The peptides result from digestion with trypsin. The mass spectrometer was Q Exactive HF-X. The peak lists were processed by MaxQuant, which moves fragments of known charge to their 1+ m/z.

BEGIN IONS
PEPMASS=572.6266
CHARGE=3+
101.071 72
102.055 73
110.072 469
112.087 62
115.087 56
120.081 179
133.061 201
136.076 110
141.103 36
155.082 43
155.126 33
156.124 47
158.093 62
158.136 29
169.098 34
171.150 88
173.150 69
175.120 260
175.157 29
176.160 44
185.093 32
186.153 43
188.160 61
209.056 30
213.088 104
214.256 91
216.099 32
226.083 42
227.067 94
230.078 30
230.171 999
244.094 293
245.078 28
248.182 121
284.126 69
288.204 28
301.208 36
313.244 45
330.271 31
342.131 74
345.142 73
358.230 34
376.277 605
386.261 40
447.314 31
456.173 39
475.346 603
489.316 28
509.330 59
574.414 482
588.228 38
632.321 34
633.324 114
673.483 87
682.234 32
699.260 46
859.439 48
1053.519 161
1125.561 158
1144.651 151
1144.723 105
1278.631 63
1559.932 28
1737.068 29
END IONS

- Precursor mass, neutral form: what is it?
  It comes to 1714.858 Da, via (m/z − 1.00728) × 3.

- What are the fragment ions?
  - 376.277: y1
- 475.346: y2
- 574.414: y3
- 673.483: y4
- 244.094: b2
- 345.142: b3
- 226.083: b2-H2O
- 227.067: b2-NH3
- 216.099: a2
- 342.131: int. PDE
- 456.173: int. PDEN
- 699.260: int. PDENDQ
- 101.071: Imm-Q
- 102.055: Imm-E
- 230.171: cleaved tag

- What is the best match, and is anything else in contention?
  DQTPDENDQVVVK[+229.1629]
Estimated probability: 99%

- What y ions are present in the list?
  y1, y2, y3 and y4.